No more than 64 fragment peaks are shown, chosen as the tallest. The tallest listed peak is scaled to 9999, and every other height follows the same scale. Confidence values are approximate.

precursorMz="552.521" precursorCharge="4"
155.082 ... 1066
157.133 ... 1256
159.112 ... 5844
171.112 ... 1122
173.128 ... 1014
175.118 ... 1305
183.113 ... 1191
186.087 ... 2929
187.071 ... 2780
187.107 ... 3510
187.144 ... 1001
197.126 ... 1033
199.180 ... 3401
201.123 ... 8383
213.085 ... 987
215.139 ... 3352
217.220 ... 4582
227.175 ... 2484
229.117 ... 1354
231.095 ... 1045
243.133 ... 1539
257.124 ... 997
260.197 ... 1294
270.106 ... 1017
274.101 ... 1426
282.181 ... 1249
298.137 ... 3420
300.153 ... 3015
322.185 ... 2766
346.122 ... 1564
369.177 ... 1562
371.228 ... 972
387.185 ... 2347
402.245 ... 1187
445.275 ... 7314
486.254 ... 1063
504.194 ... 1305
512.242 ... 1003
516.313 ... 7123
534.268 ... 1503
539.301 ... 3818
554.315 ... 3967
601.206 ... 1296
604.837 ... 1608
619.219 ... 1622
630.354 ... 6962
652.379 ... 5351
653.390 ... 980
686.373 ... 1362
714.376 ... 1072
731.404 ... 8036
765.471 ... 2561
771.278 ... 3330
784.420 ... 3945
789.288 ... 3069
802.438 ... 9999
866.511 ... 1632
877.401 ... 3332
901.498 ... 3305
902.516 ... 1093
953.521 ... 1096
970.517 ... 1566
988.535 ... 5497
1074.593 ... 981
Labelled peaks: 260.197 -> y2 +IK; 445.275 -> y4 +GQ; 516.313 -> y5 +A; 630.354 -> y6 +N; 731.404 -> y7 +T; 802.438 -> y8 +A; 901.498 -> y9 +V; 988.535 -> y10 +S; 274.101 -> b3 +SGE; 504.194 -> b5 +TE; 619.219 -> b6 +D; 371.228 -> y3-NH3; 714.376 -> y7-NH3; 784.420 -> y8-H2O; 970.517 -> y10-H2O; 486.254 -> y10-NH3(2+); 601.206 -> b6-H2O; 789.288 -> b8-H2O; 257.124 -> int(AGQ); 300.153 -> int(IAD); 346.122 -> int(TED); 387.185 -> int(ADIS)
Likeliest peptide: SGETEDSTIADISVATNAGQIK - very strong, 99%
Calculated mass: 2206.0601 Da
Source protein: Enolase (eno, Q8DTS9)
Position in protein: 371-392
Probable second peptide in the scan: GLIYTGPSTILHNLR [z=3] - 171.112 -> b2; 175.118 -> y1; 402.245 -> y3; 539.301 -> y4; 765.471 -> y6; 866.511 -> y7

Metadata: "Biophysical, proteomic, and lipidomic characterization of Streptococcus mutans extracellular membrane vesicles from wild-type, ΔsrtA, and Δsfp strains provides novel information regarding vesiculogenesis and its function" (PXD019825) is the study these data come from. The sample originates from Streptococcus mutans serotype C. Recorded for this sample: material: cytoplasmic membrane; medium: Terleckyj defined medium; genotype: srtA deletion. Enzymatic digestion was performed using trypsin. The instrument was Q Exactive HF.